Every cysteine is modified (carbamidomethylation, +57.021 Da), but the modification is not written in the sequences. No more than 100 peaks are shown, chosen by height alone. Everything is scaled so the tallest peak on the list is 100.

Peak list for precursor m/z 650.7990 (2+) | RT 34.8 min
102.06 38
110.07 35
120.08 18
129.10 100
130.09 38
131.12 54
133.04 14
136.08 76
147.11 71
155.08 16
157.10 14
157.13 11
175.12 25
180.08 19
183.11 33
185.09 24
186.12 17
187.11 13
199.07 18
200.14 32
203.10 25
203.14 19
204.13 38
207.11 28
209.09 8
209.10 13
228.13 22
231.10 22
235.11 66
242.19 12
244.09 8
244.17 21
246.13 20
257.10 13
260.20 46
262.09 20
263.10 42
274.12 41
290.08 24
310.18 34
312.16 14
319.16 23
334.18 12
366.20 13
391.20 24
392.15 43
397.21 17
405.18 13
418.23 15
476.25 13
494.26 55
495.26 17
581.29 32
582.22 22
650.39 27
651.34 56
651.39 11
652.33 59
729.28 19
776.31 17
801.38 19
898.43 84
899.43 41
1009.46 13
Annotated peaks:
y1: 147.11
y2: 310.18
y3: 397.21
y4: 494.26
y5: 581.29
y7: 801.38
y8: 898.43
b2: 274.12
y1-H2O: 129.10
y1-NH3: 130.09
y4-H2O: 476.25
y9-H2O: 1009.46
a2: 246.13
int(PGYS): 405.18
immonium E: 102.06
immonium C(cam): 133.04
immonium Y: 136.08
y4 13C: 495.26
y8 13C: 899.43
Sequence: ICEPGYSPSYK
Confidence in the match: secure
Molecular formula: C58H85N13O19S; Error: +2.2 ppm; Intensity explained: 40%; Cleavages seen: 8 of 10; Observed mass: 1299.583 Da; Residues whose order the peaks leave open: I1-C2, G5-Y6

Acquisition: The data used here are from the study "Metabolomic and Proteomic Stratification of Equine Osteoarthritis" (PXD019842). Organism: Equus caballus. The proteins were cleaved with trypsin. The instrument in this experiment was Q Exactive.